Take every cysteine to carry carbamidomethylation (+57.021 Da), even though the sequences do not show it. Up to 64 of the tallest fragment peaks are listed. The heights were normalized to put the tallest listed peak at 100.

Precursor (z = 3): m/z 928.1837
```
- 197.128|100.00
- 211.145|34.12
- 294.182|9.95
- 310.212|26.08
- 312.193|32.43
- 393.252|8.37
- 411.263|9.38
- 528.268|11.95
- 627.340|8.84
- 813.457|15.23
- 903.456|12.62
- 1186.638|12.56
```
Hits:
1) VPLTTDTTALLGSLQVLRPEVTSQSR: toss-up
Interpreted peaks:
- 197.128: b2
- 211.145: PL internal
- 294.182: PLT-H2O internal
- 310.212: b3
- 312.193: PLT internal
- 393.252: b4-H2O
- 411.263: b4
- 528.268: PLTTD internal
- 627.340: b6
- 903.456: y8
- 1186.638: y22^2

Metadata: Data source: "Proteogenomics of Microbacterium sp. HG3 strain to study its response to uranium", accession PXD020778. Sample organism: Microbacterium sp. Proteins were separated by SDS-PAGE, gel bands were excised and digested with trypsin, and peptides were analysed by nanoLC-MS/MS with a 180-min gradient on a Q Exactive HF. Experimental condition: strain: HG3. Digestion was done with trypsin. These spectra were measured on Q Exactive HF.